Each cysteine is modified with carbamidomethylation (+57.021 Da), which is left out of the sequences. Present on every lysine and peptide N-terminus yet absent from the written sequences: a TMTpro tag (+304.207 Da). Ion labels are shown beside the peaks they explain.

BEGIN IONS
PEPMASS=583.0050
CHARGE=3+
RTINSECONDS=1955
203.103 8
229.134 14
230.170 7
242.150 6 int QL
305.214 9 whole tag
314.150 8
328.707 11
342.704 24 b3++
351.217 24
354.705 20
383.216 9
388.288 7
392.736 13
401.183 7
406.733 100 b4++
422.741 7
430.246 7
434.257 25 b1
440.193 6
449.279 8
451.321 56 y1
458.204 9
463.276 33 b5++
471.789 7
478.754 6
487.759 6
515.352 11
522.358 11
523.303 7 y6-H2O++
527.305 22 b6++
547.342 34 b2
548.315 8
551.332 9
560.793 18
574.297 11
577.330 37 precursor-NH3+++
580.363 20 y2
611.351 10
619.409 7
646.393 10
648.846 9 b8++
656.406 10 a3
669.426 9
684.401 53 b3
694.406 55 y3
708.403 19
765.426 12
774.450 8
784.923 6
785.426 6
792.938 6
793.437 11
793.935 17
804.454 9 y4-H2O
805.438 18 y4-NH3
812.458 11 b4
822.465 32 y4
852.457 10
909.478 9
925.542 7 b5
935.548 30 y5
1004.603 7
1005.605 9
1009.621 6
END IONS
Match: ELHQLQNEK (99%)
Theoretical neutral mass: 1745.9921 Da
Intensity explained: 59%
Backbone bonds with an ion: 8 of 8
From protein: STE20-like serine/threonine-protein kinase (Slk, O54988)
Location: 1142-1150
Neutral mass: 1745.993 Da

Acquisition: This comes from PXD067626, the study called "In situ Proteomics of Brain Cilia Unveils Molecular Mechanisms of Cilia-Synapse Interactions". In terms of species, the sample is from Mus musculus. Proteins were subjected to digestion with trypsin. The method of fragmentation was HCD.